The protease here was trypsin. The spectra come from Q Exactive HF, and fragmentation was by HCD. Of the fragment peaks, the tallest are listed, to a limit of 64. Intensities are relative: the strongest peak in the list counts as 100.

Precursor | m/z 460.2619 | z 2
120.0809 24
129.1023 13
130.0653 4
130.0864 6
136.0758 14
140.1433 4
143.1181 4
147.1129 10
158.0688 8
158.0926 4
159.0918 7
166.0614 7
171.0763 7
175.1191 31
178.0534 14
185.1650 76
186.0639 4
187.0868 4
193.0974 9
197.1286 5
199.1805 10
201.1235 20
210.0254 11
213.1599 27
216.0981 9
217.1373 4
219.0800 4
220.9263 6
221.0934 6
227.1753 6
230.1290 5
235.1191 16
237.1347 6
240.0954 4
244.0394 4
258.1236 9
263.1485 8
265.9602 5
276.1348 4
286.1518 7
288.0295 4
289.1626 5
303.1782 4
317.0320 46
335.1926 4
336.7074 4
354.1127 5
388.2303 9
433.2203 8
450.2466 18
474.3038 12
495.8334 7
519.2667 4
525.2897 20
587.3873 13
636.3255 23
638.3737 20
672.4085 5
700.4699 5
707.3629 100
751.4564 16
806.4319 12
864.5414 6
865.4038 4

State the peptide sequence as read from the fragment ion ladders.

For precursor m/z 460.2619 and charge 2+: neutral mass 918.509 Da.

The y series is read from the C-terminus and starts from water plus a proton (19.018):
y1 175.1191: +156.1013 = R
y2 303.1782: +128.0591 = Q
y3 450.2466: +147.0684 = F
y4 636.3255: +186.0789 = W
y5 707.3629: +71.0374 = A
y6 806.4319: +99.0690 = V
Last y ion to MH+: 113.08 = L/I

Match: LVAWFQR, calculated mass 918.508 Da. Telling L from I takes more than these masses.

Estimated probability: 99%
Identified fragments: 120.0809 imm F | 158.0926 y1-NH3 | 159.0918 imm W | 175.1191 y1 | 185.1650 a2 | 213.1599 b2 | 230.1290 int AW-CO | 258.1236 int AW | 276.1348 int FQ | 286.1518 y2-NH3 | 303.1782 y2 | 433.2203 y3-NH3 | 450.2466 y3 | 636.3255 y4 | 707.3629 y5 | 806.4319 y6
Likely co-fragmented peptide: IPHVQGMSQILIHVNR, charge 4, m/z 461.26; its peaks: 289.1626 y2 | 388.2303 y3 | 525.2897 y4 | 638.3737 y5 | 751.4564 y6 | 864.5414 y7